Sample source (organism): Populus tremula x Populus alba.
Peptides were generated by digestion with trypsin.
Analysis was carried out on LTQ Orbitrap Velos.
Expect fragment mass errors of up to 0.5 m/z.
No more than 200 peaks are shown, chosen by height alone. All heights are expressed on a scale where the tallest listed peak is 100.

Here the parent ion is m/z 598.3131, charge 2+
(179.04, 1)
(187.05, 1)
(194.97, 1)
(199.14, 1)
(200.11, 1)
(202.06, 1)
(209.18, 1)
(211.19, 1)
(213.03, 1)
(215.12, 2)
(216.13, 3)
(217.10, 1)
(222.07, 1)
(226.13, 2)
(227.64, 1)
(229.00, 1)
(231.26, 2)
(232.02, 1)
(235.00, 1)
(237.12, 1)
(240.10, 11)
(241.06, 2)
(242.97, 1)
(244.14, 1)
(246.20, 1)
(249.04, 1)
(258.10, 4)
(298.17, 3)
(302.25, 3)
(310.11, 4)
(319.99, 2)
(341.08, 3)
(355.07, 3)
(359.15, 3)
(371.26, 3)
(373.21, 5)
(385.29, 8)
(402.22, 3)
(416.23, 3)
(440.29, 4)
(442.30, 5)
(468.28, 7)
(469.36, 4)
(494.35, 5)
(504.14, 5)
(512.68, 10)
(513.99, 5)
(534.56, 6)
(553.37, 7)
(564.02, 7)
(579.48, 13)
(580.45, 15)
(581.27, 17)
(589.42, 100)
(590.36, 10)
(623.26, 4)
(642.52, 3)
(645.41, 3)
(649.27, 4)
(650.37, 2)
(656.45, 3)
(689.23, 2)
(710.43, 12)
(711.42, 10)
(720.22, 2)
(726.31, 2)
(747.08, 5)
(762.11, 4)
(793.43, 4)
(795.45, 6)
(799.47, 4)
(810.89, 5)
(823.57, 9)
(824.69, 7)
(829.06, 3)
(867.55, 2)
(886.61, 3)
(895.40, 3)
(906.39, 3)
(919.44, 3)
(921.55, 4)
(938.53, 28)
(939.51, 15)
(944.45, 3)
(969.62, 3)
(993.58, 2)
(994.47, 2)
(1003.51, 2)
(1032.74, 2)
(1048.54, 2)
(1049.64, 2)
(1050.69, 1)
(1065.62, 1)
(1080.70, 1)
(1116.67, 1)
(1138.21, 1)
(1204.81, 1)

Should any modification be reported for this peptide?
The answer is no.

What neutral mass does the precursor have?
Take the m/z, subtract 1.00728, multiply what remains by 2, and you get 1194.612 Da.

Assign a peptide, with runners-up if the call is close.
* EKDISEALYK, 0.99

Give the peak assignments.
310.11 [y2]; 494.35 [y4]; 710.43 [y6]; 823.57 [y7]; 938.53 [y8]; 258.10 [b2]; 373.21 [b3]; 886.61 [b8]; 921.55 [y8-NH3]; 1048.54 [y9-H2O]; 240.10 [b2-H2O]; 468.28 [b4-H2O]; 589.42 [precursor-H2O^2+]; 939.51 [y8 iso1]

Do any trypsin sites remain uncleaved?
1 found, after K2.

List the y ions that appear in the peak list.
y2, y4, y6, y7 and y8.

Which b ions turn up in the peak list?
b2, b3 and b8.

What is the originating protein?
Uncharacterized protein (POPTR_005G069800v4, A0ACC0SYG0, Populus trichocarpa), residues 129 to 138 (not unique: other genes encoding it, 3).